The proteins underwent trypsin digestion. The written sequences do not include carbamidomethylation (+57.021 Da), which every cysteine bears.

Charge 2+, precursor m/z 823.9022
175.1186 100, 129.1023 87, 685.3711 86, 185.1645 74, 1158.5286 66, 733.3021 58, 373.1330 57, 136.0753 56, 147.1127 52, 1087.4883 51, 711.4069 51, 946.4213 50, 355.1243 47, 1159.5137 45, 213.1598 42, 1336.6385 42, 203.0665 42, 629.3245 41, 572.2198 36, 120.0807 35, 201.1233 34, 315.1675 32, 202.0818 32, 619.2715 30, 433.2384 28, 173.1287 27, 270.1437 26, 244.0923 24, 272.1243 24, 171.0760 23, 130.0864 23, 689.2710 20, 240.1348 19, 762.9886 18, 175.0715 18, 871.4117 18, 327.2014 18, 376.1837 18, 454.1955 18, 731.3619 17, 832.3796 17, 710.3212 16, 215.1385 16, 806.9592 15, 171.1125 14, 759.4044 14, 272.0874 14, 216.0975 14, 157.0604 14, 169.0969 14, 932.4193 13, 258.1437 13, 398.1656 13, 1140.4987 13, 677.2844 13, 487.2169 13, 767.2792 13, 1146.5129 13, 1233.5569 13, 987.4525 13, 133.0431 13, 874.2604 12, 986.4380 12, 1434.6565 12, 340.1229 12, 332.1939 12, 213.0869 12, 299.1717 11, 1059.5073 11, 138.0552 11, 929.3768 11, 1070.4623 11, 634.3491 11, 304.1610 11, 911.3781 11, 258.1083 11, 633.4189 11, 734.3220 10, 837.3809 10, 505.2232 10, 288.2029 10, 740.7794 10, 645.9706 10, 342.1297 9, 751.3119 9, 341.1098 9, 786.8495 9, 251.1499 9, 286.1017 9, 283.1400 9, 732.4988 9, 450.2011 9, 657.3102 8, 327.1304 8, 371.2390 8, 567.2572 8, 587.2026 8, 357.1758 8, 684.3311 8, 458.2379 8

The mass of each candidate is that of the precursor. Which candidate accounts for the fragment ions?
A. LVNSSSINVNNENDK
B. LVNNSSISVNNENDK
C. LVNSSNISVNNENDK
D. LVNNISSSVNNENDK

A
The b and y ions that match come to 12 for A, 9 for B, 10 for C and 9 for D.

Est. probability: 99%
Matched peaks:
y(1)	147.1127
y(3)	376.1837
y(4)	505.2232
y(5)	619.2715
y(6)	733.3021
y(7)	832.3796
y(8)	946.4213
y(9)	1059.5073
y(11)	1233.5569
y(13)	1434.6565
b(2)	213.1598
b(3)	327.2014
y(1)-18	129.1023
y(1)-17	130.0864
y(4)-18	487.2169
a(2)	185.1645
Another precursor seems to contribute: SDSTVATDTSSYTNAK, 2+, precursor 824.37. Ions: b(2) 203.0665, y(3) 332.1939, y(4) 433.2384, y(8) 871.4117, y(9) 986.4380, y(10) 1087.4883, y(11) 1158.5286